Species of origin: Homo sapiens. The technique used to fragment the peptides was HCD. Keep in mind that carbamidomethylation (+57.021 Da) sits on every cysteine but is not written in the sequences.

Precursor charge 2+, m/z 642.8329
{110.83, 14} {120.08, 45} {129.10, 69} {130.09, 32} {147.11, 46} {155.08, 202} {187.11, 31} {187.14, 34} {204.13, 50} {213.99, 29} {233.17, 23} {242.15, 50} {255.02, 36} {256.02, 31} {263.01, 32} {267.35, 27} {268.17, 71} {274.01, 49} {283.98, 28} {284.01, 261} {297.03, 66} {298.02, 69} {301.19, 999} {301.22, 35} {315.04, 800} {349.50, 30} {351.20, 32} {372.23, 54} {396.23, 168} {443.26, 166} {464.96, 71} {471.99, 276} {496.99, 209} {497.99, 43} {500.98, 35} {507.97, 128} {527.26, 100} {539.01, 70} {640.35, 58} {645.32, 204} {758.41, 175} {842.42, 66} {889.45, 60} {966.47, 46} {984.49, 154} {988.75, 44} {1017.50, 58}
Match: PGLQMLSDAAPGK - very high, 99%
Mass error: -2.4 ppm; Intensity explained: 53%; Cleavages seen: 10 of 12; Taxon: Homo sapiens; Precursor neutral mass: 1283.651 Da
What each peak is: y_1-18 129.10 | y_1-17 130.09 | y_1 147.11 | b_2 155.08 | y_2-17 187.11 | y_2 204.13 | internal LQ 242.15 | b_3 268.17 | y_3 301.19 | y_4 372.23 | b_4 396.23 | y_5 443.26 | b_5 527.26 | b_6 640.35 | y_7 645.32 | y_8 758.41 | b_8 842.42 | y_9 889.45 | b_10-18 966.47 | b_10 984.49 | y_10 1017.50